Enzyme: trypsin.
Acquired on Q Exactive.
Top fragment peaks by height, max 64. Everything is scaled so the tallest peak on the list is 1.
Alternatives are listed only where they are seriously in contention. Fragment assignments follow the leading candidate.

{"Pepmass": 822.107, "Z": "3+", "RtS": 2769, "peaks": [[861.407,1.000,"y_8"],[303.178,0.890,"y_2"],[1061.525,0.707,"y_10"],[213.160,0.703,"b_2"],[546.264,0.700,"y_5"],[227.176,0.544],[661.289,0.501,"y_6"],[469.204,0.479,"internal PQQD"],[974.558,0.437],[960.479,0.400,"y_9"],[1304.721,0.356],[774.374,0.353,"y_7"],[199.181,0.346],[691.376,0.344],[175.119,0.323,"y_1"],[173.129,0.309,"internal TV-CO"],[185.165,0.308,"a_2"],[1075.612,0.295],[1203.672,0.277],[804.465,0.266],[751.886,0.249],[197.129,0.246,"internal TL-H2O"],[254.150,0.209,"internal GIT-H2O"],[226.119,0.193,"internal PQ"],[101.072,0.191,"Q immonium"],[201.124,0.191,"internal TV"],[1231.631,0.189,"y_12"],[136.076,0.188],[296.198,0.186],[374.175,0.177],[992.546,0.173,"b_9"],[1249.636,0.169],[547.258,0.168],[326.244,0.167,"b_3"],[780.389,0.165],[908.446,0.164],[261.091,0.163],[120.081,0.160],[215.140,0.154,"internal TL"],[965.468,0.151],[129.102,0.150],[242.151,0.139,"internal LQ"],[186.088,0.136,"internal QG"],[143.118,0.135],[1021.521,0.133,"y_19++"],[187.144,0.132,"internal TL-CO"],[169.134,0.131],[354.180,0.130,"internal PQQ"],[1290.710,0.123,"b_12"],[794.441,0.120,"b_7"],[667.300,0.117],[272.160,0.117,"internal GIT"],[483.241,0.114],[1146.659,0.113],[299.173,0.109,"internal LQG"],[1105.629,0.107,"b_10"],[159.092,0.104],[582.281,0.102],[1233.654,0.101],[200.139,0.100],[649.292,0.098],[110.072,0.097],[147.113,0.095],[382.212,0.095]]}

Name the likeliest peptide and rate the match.
* IVLPQQDPTLQGITVSIN(+0.98)GADQR - 0.99

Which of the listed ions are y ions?
y1, y2, y5, y6, y7, y8, y9, y10, y12 and y19.

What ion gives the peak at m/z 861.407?
That peak, m/z 861.407, is y_8: the last 8 residues (SINGADQR), charge 1+.